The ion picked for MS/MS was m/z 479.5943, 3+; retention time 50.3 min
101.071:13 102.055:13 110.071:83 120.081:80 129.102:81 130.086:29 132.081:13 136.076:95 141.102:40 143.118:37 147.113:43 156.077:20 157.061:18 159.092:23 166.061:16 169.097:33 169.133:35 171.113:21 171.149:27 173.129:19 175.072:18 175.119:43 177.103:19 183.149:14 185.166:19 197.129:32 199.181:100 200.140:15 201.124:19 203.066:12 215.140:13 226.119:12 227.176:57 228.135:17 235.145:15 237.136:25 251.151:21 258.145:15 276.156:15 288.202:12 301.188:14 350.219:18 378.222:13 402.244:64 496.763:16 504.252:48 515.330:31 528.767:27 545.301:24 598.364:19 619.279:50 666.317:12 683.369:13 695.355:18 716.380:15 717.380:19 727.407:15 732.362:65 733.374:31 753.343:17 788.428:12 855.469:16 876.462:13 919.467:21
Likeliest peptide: APVIHQEM(ox)IGGLR
Estimated probability: 0.99
Mods: oxidation on M8
Chemical formula: C62H105N19O18S
Mass error: +0.3 ppm
Bonds covered: 8 of 12
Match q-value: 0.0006
Protein: Complement C3 (C3, P01024)
Location: 1122-1134
Organism: Homo sapiens
Termini: one end was not made by the enzyme
Interpreted peaks: 175.119 = y1 +R; 288.202 = y2 +L; 402.244 = y4 +GG; 515.330 = y5 +I; 919.467 = y8 +QEM(ox); 528.767 = y9(2+) +H; 683.369 = y12(2+) +PVI; 169.097 = b2 +AP; 598.364 = y6-64; 727.407 = y7-64; 855.469 = y8-64; 141.102 = a2; 228.135 = IGG internal; 350.219 = VIH internal; 101.071 = immonium Q; 102.055 = immonium E; 110.071 = immonium H

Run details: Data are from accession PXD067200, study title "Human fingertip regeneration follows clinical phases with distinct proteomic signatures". Sample: Homo sapiens. Sample details: material: wound fluid; clinical group: fingertip amputation wound; treatment: silicone finger cap. Protease: trypsin. The peptides were measured on Q Exactive HF.